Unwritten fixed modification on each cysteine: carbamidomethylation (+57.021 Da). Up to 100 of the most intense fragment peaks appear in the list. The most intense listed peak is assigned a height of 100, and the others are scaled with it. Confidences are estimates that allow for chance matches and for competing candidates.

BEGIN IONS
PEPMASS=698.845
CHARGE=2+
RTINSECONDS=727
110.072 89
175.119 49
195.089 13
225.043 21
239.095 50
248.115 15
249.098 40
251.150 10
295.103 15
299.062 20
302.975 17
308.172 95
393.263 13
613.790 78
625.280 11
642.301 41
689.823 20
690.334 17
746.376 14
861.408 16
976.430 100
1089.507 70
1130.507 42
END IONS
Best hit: LGHLDDEQKADR (secure, 99%)
Modifications: none | Monoisotopic mass: 1395.6743 Da | Explained intensity: 69% | Bonds covered: 7 of 11 | Precursor neutral mass: 1395.675 Da | Stretches of unproven order: E7-D11
Interpreted peaks:
ion	m/z
y1	175.119
y6	746.376
y7	861.408
y8	976.430
y9	1089.507
y10 2+	613.790
y11 2+	642.301
b3	308.172
precursor-NH3 2+	690.334
int(GH)	195.089
int(HL)	251.150
imm(H)	110.072

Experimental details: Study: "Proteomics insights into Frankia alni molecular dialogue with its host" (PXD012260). Organism: Frankia alni ACN14a. Sample conditions: strain: ACN14a. The proteins had been digested by trypsin. Acquired on Q Exactive.